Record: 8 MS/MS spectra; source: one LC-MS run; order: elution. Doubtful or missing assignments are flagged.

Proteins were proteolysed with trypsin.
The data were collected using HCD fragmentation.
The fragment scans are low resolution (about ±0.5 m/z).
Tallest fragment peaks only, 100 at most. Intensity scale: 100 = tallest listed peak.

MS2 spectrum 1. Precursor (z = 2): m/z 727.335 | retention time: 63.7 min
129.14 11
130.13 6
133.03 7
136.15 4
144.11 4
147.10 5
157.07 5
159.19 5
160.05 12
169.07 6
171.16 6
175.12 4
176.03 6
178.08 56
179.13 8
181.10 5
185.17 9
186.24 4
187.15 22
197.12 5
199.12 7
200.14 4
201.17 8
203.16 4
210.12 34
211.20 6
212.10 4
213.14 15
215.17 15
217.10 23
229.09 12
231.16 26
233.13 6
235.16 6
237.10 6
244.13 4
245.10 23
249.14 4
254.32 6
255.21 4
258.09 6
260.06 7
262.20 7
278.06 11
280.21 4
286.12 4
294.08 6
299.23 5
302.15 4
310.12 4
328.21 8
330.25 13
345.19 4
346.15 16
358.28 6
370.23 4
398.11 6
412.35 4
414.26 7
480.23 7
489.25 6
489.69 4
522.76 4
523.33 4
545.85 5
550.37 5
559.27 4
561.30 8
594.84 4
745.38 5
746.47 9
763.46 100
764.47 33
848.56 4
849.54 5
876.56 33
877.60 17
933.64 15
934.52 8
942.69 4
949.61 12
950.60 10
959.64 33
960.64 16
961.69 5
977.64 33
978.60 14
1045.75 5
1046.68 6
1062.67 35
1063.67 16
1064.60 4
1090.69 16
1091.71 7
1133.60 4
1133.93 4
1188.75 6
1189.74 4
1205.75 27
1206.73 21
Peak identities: y2 +ET 249.14; b2 +RP 254.32; b3 +C[Carbamidomethyl] 414.26; b4 +F 561.30; b6 +SD 763.46; b7 +L 876.56; b8 +T 977.64; b9 +L 1090.69; b10 +D 1205.75; y2-18 231.16; b6-18 745.38; b6-17 746.47; b8-18 959.64; b10-17 1188.75; a1 129.14; a7 848.56; a8 949.61; a9 1062.67; b6 isotope 764.47; b7 isotope 877.60; b8-18 isotope 960.64; b8 isotope 978.60; b9 isotope 1091.71; b10-17 isotope 1189.74; b10 isotope 1206.73
Sequence: RPC[Carbamidomethyl]FSDLTLDET
How sure: 99%
Close rivals: none close

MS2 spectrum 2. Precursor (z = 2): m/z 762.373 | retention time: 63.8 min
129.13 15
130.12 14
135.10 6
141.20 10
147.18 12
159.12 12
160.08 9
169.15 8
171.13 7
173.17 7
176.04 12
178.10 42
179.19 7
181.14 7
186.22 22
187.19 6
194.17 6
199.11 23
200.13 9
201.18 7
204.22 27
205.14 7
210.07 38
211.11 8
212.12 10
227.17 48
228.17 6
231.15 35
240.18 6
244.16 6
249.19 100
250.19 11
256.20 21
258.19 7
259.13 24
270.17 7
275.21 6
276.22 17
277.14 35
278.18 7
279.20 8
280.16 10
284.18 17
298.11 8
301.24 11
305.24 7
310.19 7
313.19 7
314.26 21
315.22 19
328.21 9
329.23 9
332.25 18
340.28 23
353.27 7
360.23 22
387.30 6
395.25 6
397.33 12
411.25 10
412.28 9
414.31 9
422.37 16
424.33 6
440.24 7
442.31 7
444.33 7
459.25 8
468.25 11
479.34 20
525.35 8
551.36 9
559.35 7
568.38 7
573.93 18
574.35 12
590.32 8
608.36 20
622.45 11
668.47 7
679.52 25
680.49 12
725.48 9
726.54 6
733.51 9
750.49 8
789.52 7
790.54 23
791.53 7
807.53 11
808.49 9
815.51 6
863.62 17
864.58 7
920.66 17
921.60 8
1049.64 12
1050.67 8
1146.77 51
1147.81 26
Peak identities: y1 +K[Carbamidomethyl] 204.22; y2 +Q 332.25; y3 +F 479.34; y4 +E 608.36; y5 +A 679.52; y6 +Q 807.53; y7 +L 920.66; y8 +E 1049.64; y8^2+ 525.35; y9 +P 1146.77; y9^2+ 573.93; b2 +EF 277.14; y1-18 186.22; y2-18 314.26; y4-18 590.32; y6-18 789.52; b2-18 259.13; b3-18 360.23; a2 249.19; y5 isotope 680.49; y7 isotope 921.60; y8 isotope 1050.67; y9 isotope 1147.81
Sequence: EFTPELQAEFQK[Carbamidomethyl]
How sure: 65%
Close rivals: none close

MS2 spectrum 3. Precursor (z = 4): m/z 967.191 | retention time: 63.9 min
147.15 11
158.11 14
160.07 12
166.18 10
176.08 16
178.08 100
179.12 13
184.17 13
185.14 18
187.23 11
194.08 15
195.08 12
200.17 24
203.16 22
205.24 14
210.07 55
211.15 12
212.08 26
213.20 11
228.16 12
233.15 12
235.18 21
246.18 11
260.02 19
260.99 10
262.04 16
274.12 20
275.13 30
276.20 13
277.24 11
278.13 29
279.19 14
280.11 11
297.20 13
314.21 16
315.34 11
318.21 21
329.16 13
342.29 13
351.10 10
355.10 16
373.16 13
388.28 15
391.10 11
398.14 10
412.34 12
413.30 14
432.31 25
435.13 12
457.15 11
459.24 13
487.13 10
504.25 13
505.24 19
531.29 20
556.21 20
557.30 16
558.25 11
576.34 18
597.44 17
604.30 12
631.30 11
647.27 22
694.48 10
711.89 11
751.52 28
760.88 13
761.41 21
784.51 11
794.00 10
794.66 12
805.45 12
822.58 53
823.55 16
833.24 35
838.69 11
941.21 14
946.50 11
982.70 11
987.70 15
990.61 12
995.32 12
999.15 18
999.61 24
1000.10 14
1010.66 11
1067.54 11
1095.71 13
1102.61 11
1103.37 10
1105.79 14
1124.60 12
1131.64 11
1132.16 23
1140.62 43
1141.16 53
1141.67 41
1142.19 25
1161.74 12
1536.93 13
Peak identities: nothing assigned
Sequence: not identified

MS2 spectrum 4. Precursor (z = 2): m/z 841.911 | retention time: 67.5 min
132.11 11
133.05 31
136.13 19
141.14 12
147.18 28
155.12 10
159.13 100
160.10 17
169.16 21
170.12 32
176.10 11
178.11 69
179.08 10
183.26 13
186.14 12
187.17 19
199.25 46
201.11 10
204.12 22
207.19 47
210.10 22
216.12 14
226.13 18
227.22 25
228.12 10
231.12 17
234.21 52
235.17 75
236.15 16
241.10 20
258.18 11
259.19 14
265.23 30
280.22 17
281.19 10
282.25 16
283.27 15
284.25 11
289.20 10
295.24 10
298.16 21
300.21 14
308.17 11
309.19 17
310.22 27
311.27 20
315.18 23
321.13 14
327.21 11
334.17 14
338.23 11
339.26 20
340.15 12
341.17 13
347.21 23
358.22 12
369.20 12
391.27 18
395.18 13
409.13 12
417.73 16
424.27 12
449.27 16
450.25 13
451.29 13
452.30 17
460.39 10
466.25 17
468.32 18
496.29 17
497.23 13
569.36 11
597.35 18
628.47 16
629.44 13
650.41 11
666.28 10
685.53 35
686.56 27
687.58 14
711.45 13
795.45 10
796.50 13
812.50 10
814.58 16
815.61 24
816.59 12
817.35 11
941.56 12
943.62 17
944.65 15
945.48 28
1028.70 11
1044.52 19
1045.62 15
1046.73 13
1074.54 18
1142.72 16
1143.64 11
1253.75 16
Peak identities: y1 +K 147.18; y2 +Y 310.22; y3 +W 496.29; y4 +T 597.35; y5 +N 711.45; y7 +TE 941.56; y9 +NS 1142.72; b2 +II 227.22; b3-18 395.18; a2 199.25; imm. Y 136.13; imm. W 159.13; y9 isotope 1143.64
Sequence: IIWQNSTENTWYK
How sure: 90%
Close rivals: none close

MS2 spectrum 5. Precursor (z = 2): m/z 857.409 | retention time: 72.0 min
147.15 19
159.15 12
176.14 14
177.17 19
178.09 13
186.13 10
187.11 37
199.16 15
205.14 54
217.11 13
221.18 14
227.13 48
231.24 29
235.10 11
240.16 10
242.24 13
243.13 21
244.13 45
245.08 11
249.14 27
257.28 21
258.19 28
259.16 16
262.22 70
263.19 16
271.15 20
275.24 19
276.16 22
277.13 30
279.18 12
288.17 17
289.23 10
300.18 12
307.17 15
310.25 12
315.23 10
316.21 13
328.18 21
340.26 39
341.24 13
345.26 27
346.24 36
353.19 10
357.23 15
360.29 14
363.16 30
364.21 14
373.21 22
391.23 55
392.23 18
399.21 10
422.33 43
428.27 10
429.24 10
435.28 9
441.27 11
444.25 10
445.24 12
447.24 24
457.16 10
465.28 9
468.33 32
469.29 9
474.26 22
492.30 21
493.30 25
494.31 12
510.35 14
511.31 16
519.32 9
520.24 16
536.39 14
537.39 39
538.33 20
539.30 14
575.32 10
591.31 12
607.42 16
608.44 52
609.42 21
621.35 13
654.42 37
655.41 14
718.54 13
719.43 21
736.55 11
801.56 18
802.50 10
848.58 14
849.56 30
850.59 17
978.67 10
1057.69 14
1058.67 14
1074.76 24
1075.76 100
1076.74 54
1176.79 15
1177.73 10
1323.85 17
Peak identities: y1 +K 147.15; y2 +Q 275.24; y3 +F 422.33; y4 +N[Deamidated] 537.39; y5 +A 608.44; y6 +Q 736.55; y7 +L 849.56; y9 +PE 1075.76; y10 +T 1176.79; y11 +F 1323.85; b2 +FG 205.14; b3 +G 262.22; b4 +E 391.23; b5 +F 538.33; y2-18 257.28; y4-18 519.32; y6-17 719.43; b2-18 187.11; b3-18 244.13; b4-18 373.21; b6-18 621.35; a2 177.17; a4 363.16; a5 510.35; b5-18 or y4-17 520.24; y8 or b9 978.67; prec-18^2+ 848.58; b4 isotope 392.23; y5 isotope 609.42; y7 isotope 850.59; y9 isotope 1076.74
Sequence: FGGEFTPELQAN[Deamidated]FQK
How sure: 95%
Close rivals: none close

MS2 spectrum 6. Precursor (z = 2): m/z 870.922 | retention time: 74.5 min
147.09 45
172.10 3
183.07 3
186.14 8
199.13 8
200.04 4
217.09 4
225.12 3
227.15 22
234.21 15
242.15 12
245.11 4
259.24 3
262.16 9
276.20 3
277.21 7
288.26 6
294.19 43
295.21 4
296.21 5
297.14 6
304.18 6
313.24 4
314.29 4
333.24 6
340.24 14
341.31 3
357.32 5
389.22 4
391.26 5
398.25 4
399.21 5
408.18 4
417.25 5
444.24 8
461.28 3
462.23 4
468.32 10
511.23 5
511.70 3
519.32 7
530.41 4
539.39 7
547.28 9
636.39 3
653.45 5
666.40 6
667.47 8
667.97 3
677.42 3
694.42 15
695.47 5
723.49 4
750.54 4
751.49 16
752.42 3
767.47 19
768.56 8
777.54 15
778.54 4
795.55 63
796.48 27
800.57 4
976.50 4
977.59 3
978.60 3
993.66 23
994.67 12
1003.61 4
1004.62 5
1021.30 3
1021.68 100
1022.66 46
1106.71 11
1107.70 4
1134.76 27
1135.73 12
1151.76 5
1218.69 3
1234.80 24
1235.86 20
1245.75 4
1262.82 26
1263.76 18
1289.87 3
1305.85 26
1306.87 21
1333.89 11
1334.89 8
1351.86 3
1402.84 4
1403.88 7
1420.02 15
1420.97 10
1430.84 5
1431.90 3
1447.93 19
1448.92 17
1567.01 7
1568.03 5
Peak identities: y1 +Q 147.09; y2 +F 294.19; y3 +N 408.18; b5 547.28; b6 +F 694.42; b7 +T 795.55; b9 +PE 1021.68; b10 +L 1134.76; b11 +Q 1262.82; b12 +A 1333.89; b12^2+ 667.47; b13 +N 1447.93; y2-17 277.21; y3-17 391.26; y4-18 461.28; b5-17 530.41; b6-17 677.42; b7-18 777.54; b9-18 1003.61; b9-17 1004.62; b11-17 1245.75; b13-17 1430.84; a3 333.24; a5 519.32; a6 666.40; a7 767.47; a9 993.66; a10 1106.71; a11 1234.80; y11-18 or a12 1305.85; b6 isotope 695.47; b7 isotope 796.48; b9 isotope 1022.66; b10 isotope 1135.73; b11 isotope 1263.76; b12 isotope 1334.89; b13-17 isotope 1431.90; b13 isotope 1448.92
Sequence: RFGGEFTPELQANFQ
How sure: 99%
Close rivals: none close

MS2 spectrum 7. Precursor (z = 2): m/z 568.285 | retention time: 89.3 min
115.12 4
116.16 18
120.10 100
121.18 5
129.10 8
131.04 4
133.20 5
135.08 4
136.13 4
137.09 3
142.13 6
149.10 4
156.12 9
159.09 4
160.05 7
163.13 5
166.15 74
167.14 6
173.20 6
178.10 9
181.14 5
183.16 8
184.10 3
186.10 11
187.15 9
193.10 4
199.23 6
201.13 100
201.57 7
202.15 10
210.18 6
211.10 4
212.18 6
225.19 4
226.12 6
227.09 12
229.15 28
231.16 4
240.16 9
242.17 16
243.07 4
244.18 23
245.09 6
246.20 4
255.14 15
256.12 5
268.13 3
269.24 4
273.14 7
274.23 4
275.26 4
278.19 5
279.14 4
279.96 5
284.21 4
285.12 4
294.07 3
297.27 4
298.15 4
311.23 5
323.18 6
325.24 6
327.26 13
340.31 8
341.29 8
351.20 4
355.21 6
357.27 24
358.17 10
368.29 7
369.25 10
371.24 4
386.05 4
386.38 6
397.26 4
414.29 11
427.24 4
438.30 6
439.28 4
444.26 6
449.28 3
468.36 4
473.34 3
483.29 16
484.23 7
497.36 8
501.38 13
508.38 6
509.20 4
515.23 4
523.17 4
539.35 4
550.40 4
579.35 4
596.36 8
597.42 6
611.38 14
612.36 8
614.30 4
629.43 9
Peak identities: y1 +F 166.15; b2 +DI 229.15; b3 +Q 357.27; b4 +G 414.29; b5 +S 501.38; b6 +L 614.30; b3-17 340.31; b4-17 397.26; b5-18 483.29; b6-18 596.36; a2 201.13; imm. F 120.10
Sequence: DIQGSLQDIF
How sure: 99%
Close rivals: none close

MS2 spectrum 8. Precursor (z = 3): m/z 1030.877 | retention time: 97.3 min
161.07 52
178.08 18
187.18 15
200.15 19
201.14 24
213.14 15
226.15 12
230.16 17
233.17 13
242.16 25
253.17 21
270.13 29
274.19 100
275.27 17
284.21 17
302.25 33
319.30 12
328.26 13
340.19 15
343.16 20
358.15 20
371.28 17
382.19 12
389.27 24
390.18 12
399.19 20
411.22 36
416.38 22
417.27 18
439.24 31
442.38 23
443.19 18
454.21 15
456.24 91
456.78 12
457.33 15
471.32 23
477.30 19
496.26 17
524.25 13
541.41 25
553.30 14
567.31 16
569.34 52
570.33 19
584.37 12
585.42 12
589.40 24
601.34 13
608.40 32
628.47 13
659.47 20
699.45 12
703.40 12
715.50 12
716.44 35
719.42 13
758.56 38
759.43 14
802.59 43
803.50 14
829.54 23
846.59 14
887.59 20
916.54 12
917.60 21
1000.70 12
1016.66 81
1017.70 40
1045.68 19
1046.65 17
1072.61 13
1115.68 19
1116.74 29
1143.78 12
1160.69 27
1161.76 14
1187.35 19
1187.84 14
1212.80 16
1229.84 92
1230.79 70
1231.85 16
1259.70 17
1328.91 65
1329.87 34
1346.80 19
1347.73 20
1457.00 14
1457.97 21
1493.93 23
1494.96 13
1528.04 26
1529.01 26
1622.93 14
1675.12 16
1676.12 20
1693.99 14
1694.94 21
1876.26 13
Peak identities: y4 416.38; y7 +GGE 659.47; y8 +V 758.56; y9 +E 887.59; y10 +E 1016.66; y11 +V 1115.68; y12 +N 1229.84; y13 +V 1328.91; y14 +K 1457.00; y15 +A 1528.04; y16 +F 1675.12; y23^2+ 1187.35; b2 +M[Carbamidomethyl]L 302.25; b3 +S 389.27; b5 +AE 589.40; b7 +EK 846.59; b8 +A 917.60; y6-17 585.42; b2-18 284.21; b3-18 371.28; b4-18 442.38; a1 161.07; a2 274.19; y8 isotope 759.43; y10 isotope 1017.70; y12 isotope 1230.79; y13 isotope 1329.87; y15 isotope 1529.01; y16 isotope 1676.12
Sequence: M[Carbamidomethyl]LSAEEKASVLSLFAKVNVEEVGGEALGR
How sure: 40%
Close rivals: [Carbamidomethyl]-MLSAEEKASVLSLFAKVNVEEVGGEALGR - 30%